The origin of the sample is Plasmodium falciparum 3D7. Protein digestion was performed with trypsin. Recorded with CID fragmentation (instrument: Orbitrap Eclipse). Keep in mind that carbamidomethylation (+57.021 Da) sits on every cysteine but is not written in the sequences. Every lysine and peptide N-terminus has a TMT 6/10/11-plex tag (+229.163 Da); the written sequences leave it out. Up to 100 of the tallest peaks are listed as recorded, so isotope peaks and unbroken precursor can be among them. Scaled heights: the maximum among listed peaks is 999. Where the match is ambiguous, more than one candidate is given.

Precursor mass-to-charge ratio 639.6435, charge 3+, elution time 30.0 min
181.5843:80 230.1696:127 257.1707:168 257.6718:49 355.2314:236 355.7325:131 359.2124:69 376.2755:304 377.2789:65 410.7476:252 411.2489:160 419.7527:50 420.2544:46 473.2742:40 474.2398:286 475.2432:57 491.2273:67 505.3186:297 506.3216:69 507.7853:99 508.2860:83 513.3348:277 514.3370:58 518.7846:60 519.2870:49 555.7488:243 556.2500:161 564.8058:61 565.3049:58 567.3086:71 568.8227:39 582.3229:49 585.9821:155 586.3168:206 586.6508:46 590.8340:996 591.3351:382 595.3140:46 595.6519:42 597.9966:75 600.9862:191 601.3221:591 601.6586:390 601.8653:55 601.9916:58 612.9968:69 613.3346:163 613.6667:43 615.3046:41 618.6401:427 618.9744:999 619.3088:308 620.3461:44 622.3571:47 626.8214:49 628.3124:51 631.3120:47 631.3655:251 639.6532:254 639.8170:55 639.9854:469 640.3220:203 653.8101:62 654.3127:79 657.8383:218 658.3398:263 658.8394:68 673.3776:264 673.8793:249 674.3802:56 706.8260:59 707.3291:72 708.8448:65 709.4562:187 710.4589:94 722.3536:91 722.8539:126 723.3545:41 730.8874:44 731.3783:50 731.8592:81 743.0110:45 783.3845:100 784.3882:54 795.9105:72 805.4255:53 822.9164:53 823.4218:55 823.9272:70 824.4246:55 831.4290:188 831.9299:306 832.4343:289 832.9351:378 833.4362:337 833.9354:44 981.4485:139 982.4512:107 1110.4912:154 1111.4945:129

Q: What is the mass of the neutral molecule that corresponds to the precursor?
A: Neutral mass = 3 × (m/z − 1.00728) = 1915.909 Da.

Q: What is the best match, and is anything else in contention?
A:
- EAHSES[+79.9663]EEPVHK	0.99

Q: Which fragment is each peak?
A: tag ion at 230.1696, y2 2+ at 257.1707, y2 2+ isotope at 257.6718, y4 2+ at 355.2314, y4 2+ isotope at 355.7325, b1 at 359.2124, y1 at 376.2755, y1 isotope at 377.2789, y5-H2O 2+ at 410.7476, y5-H2O 2+ isotope at 411.2489, y5 2+ at 419.7527, y5 2+ isotope at 420.2544, b7-H3PO4 2+ at 491.2273, y2 at 513.3348, y2 isotope at 514.3370, y7-H3PO4 2+ at 518.7846, y7-H3PO4 2+ isotope at 519.2870, b8-H3PO4 2+ at 555.7488, b8-H3PO4 2+ isotope at 556.2500, b3 at 567.3086, y9-H3PO4 2+ at 626.8214, b10-H3PO4 2+ at 653.8101, b10-H3PO4 2+ isotope at 654.3127, y4 at 709.4562, y4 isotope at 710.4589, b5 at 783.3845, b5 isotope at 784.3882, b7-H3PO4 at 981.4485, b7-H3PO4 isotope at 982.4512, b8-H3PO4 at 1110.4912, b8-H3PO4 isotope at 1111.4945

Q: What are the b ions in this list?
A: b1, b3 and b5.

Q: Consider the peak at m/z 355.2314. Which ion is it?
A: Peak m/z 355.2314 -> y4 2+: the last 4 residues (PVHK), charge 2+.

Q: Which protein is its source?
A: Transformer-2 protein homolog beta, putative (PF3D7_1002400.1, Q8IK12), residues 5 to 16; the same sequence is also encoded elsewhere (other genes: 1).

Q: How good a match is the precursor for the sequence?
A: Since the calculated m/z is 639.6434, the error works out to +0.2 ppm.